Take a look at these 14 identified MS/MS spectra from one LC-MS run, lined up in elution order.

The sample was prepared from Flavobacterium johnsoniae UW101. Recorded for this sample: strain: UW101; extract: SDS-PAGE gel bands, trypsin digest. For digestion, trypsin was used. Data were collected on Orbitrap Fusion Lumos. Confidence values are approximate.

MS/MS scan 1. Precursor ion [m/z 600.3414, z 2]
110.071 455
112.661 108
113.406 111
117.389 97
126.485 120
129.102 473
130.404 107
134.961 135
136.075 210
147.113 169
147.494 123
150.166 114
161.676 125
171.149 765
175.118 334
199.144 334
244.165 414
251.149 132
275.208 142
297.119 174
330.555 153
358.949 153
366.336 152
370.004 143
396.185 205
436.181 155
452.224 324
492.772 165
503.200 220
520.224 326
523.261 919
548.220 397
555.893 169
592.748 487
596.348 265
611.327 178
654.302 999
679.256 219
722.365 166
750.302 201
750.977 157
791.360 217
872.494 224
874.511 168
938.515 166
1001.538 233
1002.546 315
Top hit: VVEYLSKHPK (98%)
Bonds covered: 5 of 9
Explained peaks: 110.071 (H immonium); 129.102 (y1-H2O); 136.075 (Y immonium); 147.113 (y1); 171.149 (a2); 199.144 (b2); 244.165 (y2); 596.348 (y5); 872.494 (y7); 938.515 (b8-H2O); 1001.538 (y8)

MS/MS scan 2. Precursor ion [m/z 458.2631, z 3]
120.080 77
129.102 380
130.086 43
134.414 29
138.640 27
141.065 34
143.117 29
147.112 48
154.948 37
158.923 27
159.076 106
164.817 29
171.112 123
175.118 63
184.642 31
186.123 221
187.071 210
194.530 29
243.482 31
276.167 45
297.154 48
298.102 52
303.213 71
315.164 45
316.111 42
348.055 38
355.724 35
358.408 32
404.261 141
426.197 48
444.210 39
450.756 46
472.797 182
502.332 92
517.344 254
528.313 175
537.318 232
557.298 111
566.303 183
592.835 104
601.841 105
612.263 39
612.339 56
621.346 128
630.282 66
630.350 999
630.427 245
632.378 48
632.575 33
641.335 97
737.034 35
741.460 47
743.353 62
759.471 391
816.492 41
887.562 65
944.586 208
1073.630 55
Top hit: IGEEGKELLTRK (99%)
Bonds covered: 11 of 11
Explained peaks: 129.102 (y1-H2O); 130.086 (y1-NH3); 143.117 (a2); 147.112 (y1); 159.076 (GE-CO internal); 171.112 (b2); 186.123 (GK internal); 187.071 (GE internal); 297.154 (EGK-H2O internal); 298.102 (GEE-H2O internal); 303.213 (y2); 315.164 (EGK internal); 316.111 (GEE internal); 404.261 (y3); 444.210 (EEGK internal); 472.797 (y8 2+); 517.344 (y4); 528.313 (y9-H2O 2+); 537.318 (y9 2+); 592.835 (y10-H2O 2+); 601.841 (y10 2+); 621.346 (y11-H2O 2+); 630.350 (y11 2+); 630.427 (y5); 741.460 (y6-H2O); 743.353 (b7); 759.471 (y6); 887.562 (y7); 944.586 (y8); 1073.630 (y9)

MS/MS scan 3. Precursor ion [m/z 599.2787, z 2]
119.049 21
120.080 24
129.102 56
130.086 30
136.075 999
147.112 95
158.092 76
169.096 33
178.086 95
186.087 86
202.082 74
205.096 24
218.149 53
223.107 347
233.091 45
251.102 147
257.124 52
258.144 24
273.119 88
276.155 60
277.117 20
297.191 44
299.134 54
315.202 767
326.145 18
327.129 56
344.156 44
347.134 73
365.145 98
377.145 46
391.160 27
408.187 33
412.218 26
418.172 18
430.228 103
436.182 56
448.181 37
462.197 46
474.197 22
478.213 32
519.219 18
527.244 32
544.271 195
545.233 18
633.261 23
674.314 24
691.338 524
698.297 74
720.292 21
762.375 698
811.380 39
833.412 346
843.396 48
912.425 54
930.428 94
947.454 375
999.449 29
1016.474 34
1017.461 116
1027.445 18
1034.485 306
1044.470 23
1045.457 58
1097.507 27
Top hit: YSNAAFNDPAK (99%)
Bonds covered: 10 of 10
Explained peaks: 120.080 (F immonium); 129.102 (y1-H2O); 130.086 (y1-NH3); 136.075 (Y immonium); 147.112 (y1); 158.092 (NA-CO internal); 169.096 (PA internal); 186.087 (NA internal); 202.082 (SN internal); 218.149 (y2); 223.107 (a2); 233.091 (b2-H2O); 251.102 (b2); 257.124 (NAA internal); 273.119 (SNA internal); 297.191 (y3-H2O); 315.202 (y3); 327.129 (NDP internal); 344.156 (SNAA internal); 347.134 (b3-H2O); 365.145 (b3); 377.145 (FND internal); 408.187 (a4); 412.218 (y4-H2O); 418.172 (b4-H2O); 430.228 (y4); 436.182 (b4); 448.181 (AFND internal); 474.197 (FNDP internal); 527.244 (y5-NH3); 544.271 (y5); 674.314 (y6-NH3); 691.338 (y6); 762.375 (y7); 833.412 (y8); 930.428 (y9-NH3); 947.454 (y9); 1016.474 (y10-H2O); 1017.461 (y10-NH3); 1034.485 (y10)

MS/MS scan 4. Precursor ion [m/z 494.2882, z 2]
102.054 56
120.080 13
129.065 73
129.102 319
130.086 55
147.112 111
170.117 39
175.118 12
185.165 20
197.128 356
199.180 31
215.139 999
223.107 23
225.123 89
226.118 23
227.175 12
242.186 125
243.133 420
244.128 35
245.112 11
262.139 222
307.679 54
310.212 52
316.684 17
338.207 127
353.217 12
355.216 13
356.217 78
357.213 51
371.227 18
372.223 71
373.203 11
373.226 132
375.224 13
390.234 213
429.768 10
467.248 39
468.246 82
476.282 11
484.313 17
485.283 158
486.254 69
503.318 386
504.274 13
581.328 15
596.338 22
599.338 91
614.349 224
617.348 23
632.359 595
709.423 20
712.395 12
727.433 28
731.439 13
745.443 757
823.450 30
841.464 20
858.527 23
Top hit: EIIELKDK (99%)
Bonds covered: 7 of 7
Explained peaks: 102.054 (a1); 129.102 (y1-H2O); 130.086 (y1-NH3); 147.112 (y1); 199.180 (II-CO internal); 215.139 (a2); 225.123 (b2-H2O); 227.175 (II internal); 242.186 (LK internal); 243.133 (b2); 244.128 (y2-H2O); 245.112 (y2-NH3); 262.139 (y2); 307.679 (y5-H2O 2+); 316.684 (y5 2+); 338.207 (b3-H2O); 353.217 (ELK-H2O internal); 356.217 (b3); 357.213 (LKD internal); 371.227 (ELK internal); 372.223 (y3-H2O); 373.226 (y6 2+); 390.234 (y3); 429.768 (y7 2+); 467.248 (b4-H2O); 484.313 (IELK internal); 485.283 (precursor-H2O 2+); 486.254 (ELKD internal); 503.318 (y4); 614.349 (y5-H2O); 632.359 (y5); 727.433 (y6-H2O); 745.443 (y6); 823.450 (b7-H2O); 841.464 (b7); 858.527 (y7)

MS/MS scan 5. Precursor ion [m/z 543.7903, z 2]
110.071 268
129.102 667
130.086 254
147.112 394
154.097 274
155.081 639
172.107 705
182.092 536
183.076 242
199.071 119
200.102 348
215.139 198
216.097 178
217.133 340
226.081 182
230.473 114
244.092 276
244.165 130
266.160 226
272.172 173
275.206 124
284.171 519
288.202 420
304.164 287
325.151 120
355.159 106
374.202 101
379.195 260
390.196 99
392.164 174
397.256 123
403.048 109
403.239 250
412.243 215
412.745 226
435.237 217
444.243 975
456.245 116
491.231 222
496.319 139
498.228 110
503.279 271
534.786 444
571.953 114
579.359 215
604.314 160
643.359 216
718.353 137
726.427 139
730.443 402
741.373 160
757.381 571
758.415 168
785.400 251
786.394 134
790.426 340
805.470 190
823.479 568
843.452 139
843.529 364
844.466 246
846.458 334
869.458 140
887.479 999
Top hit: QAPFM[Oxidation]VLHK (99%)
Bonds covered: 7 of 8
Explained peaks: 110.071 (H immonium); 129.102 (y1-H2O); 130.086 (y1-NH3); 147.112 (y1); 172.107 (a2); 182.092 (b2-H2O); 183.076 (b2-NH3); 200.102 (b2); 266.160 (y2-H2O); 284.171 (y2); 392.164 (PFM[Oxidation] internal); 397.256 (y3); 412.243 (y7-CH4SO 2+); 412.745 (y7-CH4SO 2+ 13C); 444.243 (y7 2+); 491.231 (PFM[Oxidation]V internal); 496.319 (y4); 534.786 (precursor-H2O 2+); 579.359 (y5-CH4SO); 604.314 (PFM[Oxidation]VL internal); 643.359 (y5); 726.427 (y6-CH4SO); 741.373 (PFM[Oxidation]VLH internal); 785.400 (b7-H2O); 790.426 (y6); 823.479 (y7-CH4SO); 887.479 (y7)

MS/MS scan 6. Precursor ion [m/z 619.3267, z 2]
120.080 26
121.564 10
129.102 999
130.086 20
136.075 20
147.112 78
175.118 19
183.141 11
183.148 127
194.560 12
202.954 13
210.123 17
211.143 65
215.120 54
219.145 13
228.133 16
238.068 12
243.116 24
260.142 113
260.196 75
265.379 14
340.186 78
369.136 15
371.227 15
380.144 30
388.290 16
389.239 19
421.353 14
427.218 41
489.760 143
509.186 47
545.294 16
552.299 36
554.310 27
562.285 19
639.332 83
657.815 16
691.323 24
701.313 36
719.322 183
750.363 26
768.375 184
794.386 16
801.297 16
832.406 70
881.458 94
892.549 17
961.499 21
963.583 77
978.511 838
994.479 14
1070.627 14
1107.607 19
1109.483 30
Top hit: MKPIESYEIK (99%)
Bonds covered: 8 of 9
Explained peaks: 129.102 (y1-H2O); 130.086 (y1-NH3); 136.075 (Y immonium); 147.112 (y1); 183.148 (PI-CO internal); 211.143 (PI internal); 243.116 (b2-NH3); 260.142 (b2); 260.196 (y2); 340.186 (PIE internal); 371.227 (y3-H2O); 380.144 (ESY internal); 389.239 (y3); 427.218 (PIES internal); 489.760 (y8 2+); 509.186 (ESYE internal); 545.294 (y9-NH3 2+); 552.299 (y4); 639.332 (y5); 719.322 (PIESYE internal); 750.363 (y6-H2O); 768.375 (y6); 881.458 (y7); 978.511 (y8)

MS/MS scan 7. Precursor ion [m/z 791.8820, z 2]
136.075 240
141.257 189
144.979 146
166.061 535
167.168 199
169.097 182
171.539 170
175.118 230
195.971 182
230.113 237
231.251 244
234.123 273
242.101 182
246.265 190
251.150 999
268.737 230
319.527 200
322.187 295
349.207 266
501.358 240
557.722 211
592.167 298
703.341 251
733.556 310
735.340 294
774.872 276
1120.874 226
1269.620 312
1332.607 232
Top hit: IHANM[Oxidation]IM[Oxidation]DYITTK (90%)
Bonds covered: 4 of 12
Explained peaks: 136.075 (Y immonium); 251.150 (b2); 322.187 (b3); 349.207 (y3); 703.341 (y12-CH4SO 2+); 735.340 (y12 2+); 1332.607 (y11)

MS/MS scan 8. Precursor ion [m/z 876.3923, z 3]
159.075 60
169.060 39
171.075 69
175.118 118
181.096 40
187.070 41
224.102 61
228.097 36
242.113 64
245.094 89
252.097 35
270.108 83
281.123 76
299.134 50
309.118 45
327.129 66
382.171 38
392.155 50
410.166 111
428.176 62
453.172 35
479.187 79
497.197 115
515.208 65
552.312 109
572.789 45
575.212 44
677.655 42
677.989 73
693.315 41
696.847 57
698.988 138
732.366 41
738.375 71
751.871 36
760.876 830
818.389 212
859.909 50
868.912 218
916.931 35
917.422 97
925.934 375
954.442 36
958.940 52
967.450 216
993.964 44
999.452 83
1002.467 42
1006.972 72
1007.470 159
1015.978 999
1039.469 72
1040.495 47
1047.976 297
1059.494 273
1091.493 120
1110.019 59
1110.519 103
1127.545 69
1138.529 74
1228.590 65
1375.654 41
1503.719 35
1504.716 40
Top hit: EGTGTSPM[Oxidation]NTDGAFTSYRGEYLTR (99%)
Bonds covered: 14 of 23
Explained peaks: 159.075 (a2); 169.060 (b2-H2O); 175.118 (y1); 187.070 (b2); 245.094 (PM[Oxidation] internal); 270.108 (b3-H2O); 327.129 (b4-H2O); 428.176 (b5-H2O); 515.208 (b6-H2O); 552.312 (y4); 572.789 (y9 2+); 575.212 (PM[Oxidation]NTD internal); 696.847 (y11 2+); 732.366 (y12 2+); 738.375 (y6); 751.871 (y13-H2O 2+); 760.876 (y13 2+); 818.389 (y14 2+); 859.909 (y15-H2O 2+); 868.912 (y15 2+); 916.931 (y16-H2O 2+); 917.422 (y16-NH3 2+); 925.934 (y16 2+); 967.450 (y17-CH4SO 2+); 999.452 (y17 2+); 1015.978 (y18-CH4SO 2+); 1039.469 (y18-NH3 2+); 1047.976 (y18 2+); 1059.494 (y19-CH4SO 2+); 1091.493 (y19 2+); 1127.545 (y9-NH3); 1228.590 (y10-NH3); 1375.654 (y11-NH3); 1503.719 (y13-NH3); 1504.716 (y13-NH3 13C)

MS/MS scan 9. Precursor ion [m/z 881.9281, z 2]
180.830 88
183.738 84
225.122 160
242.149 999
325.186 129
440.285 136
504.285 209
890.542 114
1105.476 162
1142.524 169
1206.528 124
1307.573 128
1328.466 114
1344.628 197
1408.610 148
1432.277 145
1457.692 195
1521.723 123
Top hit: LQITTTEDQDNPLM[Oxidation]K (90%)
Bonds covered: 6 of 14
Explained peaks: 225.122 (b2-NH3); 242.149 (b2); 325.186 (NPL internal); 440.285 (y4-CH4SO); 504.285 (y4); 1105.476 (y9); 1142.524 (y10-CH4SO); 1206.528 (y10); 1307.573 (y11); 1344.628 (y12-CH4SO); 1408.610 (y12); 1521.723 (y13)

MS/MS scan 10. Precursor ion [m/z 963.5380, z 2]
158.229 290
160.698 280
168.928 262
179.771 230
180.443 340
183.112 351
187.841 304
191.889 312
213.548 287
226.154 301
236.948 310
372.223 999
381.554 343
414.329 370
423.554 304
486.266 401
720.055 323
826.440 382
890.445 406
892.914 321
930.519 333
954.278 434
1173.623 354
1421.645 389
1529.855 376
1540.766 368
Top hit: VTVPKDLLAVM[Oxidation]SAVNPQK (90%)
Bonds covered: 4 of 17
Explained peaks: 183.112 (b2-H2O); 372.223 (y3); 486.266 (y4); 826.440 (y8-CH4SO); 890.445 (y8); 1173.623 (y11)

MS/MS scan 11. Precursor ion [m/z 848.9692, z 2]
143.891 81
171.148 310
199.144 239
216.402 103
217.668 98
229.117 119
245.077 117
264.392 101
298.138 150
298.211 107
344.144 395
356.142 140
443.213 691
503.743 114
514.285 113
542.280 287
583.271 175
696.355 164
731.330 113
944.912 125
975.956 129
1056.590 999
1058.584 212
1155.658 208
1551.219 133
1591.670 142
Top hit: VVEDVVPEELNITLK (90%)
Bonds covered: 4 of 14
Explained peaks: 171.148 (a2); 199.144 (b2); 229.117 (VE internal); 245.077 (ED internal); 344.144 (VED internal); 356.142 (PEE internal); 443.213 (b4); 514.285 (a5); 542.280 (b5); 583.271 (PEELN internal); 696.355 (PEELNI internal); 1056.590 (y9); 1155.658 (y10)

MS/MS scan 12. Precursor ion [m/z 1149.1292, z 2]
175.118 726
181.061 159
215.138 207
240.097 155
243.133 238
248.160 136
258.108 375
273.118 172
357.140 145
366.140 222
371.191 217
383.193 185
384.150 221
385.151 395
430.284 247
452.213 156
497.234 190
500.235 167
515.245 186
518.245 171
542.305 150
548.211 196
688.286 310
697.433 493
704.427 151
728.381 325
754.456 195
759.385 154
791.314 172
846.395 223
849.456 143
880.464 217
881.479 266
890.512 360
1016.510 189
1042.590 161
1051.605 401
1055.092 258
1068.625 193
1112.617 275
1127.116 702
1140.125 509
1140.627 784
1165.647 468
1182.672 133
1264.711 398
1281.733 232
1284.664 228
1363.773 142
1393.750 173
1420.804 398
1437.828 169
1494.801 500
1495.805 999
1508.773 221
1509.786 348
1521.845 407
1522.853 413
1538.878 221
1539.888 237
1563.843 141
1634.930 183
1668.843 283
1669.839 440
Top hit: TSSLEQLTGVVNPLIWEVRR (90%)
Bonds covered: 9 of 19
Explained peaks: 175.118 (y1); 215.138 (LT internal); 243.133 (LE internal); 258.108 (b3-H2O); 371.191 (b4-H2O); 430.284 (y3); 500.235 (b5-H2O); 518.245 (b5); 542.305 (y4-NH3); 728.381 (y5-NH3); 759.385 (b7); 890.512 (y15 2+); 1016.510 (b10); 1051.605 (y8-NH3); 1055.092 (y18 2+); 1068.625 (y8); 1140.125 (precursor-H2O 2+); 1140.627 (precursor-NH3 2+); 1165.647 (y9-NH3); 1182.672 (y9); 1264.711 (y10-NH3); 1281.733 (y10); 1363.773 (y11-NH3); 1420.804 (y12-NH3); 1437.828 (y12); 1521.845 (y13-NH3); 1522.853 (y13-NH3 13C); 1538.878 (y13); 1539.888 (y13 13C); 1634.930 (y14-NH3)

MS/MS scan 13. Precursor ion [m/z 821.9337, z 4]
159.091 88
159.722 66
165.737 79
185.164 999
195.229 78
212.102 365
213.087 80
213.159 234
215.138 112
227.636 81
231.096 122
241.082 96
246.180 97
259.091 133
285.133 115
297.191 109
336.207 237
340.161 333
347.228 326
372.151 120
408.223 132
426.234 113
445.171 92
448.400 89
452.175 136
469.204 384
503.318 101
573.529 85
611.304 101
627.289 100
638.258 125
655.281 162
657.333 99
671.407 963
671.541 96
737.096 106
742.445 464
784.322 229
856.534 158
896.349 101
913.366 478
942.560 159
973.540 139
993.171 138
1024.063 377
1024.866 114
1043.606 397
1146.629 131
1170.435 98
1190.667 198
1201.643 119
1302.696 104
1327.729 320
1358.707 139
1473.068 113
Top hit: LVPNQEWEEITELFTKHFTSIAPAGVTVK (90%)
Bonds covered: 13 of 28
Explained peaks: 159.091 (W immonium); 185.164 (a2); 212.102 (PN internal); 213.087 (TE-H2O internal); 213.159 (b2); 215.138 (y4-NH3 2+); 231.096 (TE internal); 241.082 (EE-H2O internal); 246.180 (y2); 259.091 (EE internal); 285.133 (HF internal); 336.207 (y7 2+); 340.161 (PNQ internal); 347.228 (y3); 372.151 (NQE internal); 426.234 (PAGVT internal); 445.171 (EWE internal); 469.204 (PNQE internal); 503.318 (y5); 655.281 (PNQEW internal); 671.407 (y7); 742.445 (y8); 784.322 (PNQEWE internal); 942.560 (y10); 973.540 (y18 2+); 1024.063 (y19 2+); 1024.866 (y27 3+); 1043.606 (y11); 1190.667 (y12); 1302.696 (y23 2+); 1327.729 (y13)

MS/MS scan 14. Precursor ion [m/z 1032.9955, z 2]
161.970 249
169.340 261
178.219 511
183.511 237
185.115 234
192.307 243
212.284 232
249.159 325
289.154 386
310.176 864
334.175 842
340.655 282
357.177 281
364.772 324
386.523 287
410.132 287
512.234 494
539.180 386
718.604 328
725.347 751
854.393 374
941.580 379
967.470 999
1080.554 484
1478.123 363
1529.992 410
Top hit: IGYIDMEYILENVSDYK (90%)
Bonds covered: 7 of 16
Explained peaks: 310.176 (y2); 334.175 (b3); 357.177 (LEN internal); 512.234 (y4); 539.180 (DMEY internal); 725.347 (y6); 854.393 (y7); 967.470 (y8); 1080.554 (y9)